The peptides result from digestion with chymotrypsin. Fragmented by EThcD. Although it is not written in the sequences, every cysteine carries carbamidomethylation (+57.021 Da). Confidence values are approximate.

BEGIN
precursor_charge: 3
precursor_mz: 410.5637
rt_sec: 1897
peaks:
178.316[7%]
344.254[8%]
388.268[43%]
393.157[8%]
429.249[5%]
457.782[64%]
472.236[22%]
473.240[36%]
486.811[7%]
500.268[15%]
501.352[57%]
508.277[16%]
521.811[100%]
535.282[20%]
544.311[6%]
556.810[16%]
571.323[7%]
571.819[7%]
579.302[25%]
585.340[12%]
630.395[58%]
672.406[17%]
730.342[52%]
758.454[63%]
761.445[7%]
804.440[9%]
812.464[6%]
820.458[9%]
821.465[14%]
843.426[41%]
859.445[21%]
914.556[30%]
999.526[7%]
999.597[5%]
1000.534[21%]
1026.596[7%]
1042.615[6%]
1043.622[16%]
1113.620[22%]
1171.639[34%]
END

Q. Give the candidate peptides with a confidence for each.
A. TLRLEQRQW
Conf.: very high

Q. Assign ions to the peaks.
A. 388.268 [c3] | 457.782 [c7++] | 472.236 [y3-NH3] | 473.240 [z3] | 500.268 [z7++] | 501.352 [c4] | 508.277 [y7++] | 521.811 [c8++] | 556.810 [z8++] | 630.395 [c5] | 730.342 [z5] | 758.454 [c6] | 843.426 [z6] | 859.445 [y6] | 914.556 [c7] | 999.526 [z7] | 1000.534 [z7+H] | 1042.615 [c8] | 1113.620 [z8+H]

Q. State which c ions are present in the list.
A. c3, c4, c5, c6, c7 and c8.